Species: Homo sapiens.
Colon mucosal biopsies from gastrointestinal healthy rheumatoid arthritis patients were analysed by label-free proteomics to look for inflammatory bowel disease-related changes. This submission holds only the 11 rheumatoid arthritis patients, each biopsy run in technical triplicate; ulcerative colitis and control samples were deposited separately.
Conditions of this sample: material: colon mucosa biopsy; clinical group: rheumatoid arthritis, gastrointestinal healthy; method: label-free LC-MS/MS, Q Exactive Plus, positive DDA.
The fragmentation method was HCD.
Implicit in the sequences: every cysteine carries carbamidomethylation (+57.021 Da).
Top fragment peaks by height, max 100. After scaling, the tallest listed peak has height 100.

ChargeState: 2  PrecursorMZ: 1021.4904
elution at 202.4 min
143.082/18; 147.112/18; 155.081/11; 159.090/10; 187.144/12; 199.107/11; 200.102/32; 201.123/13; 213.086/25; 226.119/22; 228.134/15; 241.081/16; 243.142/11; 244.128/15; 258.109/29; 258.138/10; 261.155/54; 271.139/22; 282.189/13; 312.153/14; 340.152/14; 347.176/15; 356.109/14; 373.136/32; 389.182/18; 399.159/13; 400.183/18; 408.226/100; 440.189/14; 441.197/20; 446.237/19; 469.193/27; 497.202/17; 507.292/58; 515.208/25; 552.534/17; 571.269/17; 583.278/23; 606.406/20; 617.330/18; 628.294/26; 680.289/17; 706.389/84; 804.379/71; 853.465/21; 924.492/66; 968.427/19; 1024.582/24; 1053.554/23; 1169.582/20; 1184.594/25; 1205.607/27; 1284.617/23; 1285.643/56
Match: AAQEDLETMQ(+0.98)AFAQVFNK, tentative, 55%; else AAQEDLETMQAFAQVFNK at M+1, doubtful, 30%
Source protein: eIF5-mimic protein 2 (BZW1, Q7L1Q6)
Location: 99-116
Taxon: Homo sapiens
Observed mass: 2040.966 Da
Assigned peaks for the leading candidate: 143.082 b2, 147.112 y1, 200.102 internal AQ, 228.134 internal QV, 243.142 a3, 244.128 y2-NH3, 258.109 internal QE, 261.155 y2, 271.139 b3, 373.136 internal QED, 400.183 b4, 408.226 y3, 446.237 internal FAQV, 497.202 b5-H2O, 507.292 y4, 515.208 b5, 628.294 b6, 706.389 y6, 853.465 y7, 924.492 y8, 1053.554 y9, 1184.594 y10, 1285.643 y11